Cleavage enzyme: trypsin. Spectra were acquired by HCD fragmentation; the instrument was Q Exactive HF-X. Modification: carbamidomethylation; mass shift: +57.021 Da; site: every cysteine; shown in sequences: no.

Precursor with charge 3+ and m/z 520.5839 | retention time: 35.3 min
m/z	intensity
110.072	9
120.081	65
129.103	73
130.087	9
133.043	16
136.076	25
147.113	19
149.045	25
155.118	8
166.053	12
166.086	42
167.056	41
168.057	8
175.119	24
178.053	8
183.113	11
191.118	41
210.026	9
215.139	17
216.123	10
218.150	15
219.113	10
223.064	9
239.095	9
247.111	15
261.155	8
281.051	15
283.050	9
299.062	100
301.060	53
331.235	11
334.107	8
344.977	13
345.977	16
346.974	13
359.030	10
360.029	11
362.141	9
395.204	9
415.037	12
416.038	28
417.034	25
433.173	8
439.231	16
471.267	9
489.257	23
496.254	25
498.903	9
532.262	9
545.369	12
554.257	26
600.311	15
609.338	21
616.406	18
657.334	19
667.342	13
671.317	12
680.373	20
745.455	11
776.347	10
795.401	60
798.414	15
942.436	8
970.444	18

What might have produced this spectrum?
AFNEKSSELDYTR
How sure: 99%
Next best: none

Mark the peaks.
immonium F at 120.081, immonium Y at 136.076, y1 at 175.119, a2 at 191.118, b2 at 219.113, y3 at 439.231, y4 at 554.257, y5 at 667.342, y11++ at 671.317, y8 at 970.444
Probably mixed in: VM(ox)DAITGYR (2+), giving b2 at 247.111, y3 at 395.204, b4 at 433.173, y4 at 496.254, y5 at 609.338, y6 at 680.373, y7 at 795.401, y8 at 942.436